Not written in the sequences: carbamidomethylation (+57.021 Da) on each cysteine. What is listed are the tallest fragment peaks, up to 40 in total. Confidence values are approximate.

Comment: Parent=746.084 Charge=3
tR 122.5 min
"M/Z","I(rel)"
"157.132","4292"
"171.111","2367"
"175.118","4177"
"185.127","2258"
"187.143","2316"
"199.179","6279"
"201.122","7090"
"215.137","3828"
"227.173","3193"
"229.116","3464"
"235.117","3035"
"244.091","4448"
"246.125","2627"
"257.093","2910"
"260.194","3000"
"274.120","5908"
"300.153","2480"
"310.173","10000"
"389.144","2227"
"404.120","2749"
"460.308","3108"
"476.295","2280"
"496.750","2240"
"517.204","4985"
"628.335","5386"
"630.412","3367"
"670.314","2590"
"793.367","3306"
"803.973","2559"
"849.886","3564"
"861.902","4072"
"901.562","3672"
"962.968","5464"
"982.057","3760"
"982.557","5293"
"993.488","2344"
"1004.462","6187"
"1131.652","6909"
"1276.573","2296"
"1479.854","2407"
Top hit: LCDQIKPHITEGTIGISLIK, 0.99
Modifications: only the fixed ones | Elemental formula: C99H170N26O30S | Monoisotopic mass: 2235.2297 Da | Share of listed intensity explained: 37% | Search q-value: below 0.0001 | Protein's organism: Sparus aurata | Stretches of unproven order: L1-C2, K6-H8, T10-E11, G12-I14, G15-I16, I19-K20
Ion assignments: y11 at 1131.652 | b2 at 274.120 | y18++ 13C at 982.557 | b4 at 517.204 | y18++ at 982.057 | y9 at 901.562 | y6 at 630.412 | y4 at 460.308 | y2 at 260.194 | internal CDQ at 404.120 | a2 at 246.125 | y15++ at 803.973 | y3++ at 187.143 | internal IKPH at 476.295 | b8++ at 496.750 | b3 at 389.144

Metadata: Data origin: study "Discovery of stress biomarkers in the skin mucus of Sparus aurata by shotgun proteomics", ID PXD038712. The sample under study is from Sparus aurata. Recorded for this sample: material: skin mucus; treatment: repeated net-handling. Proteolytic enzyme: trypsin. Data acquired on Q Exactive.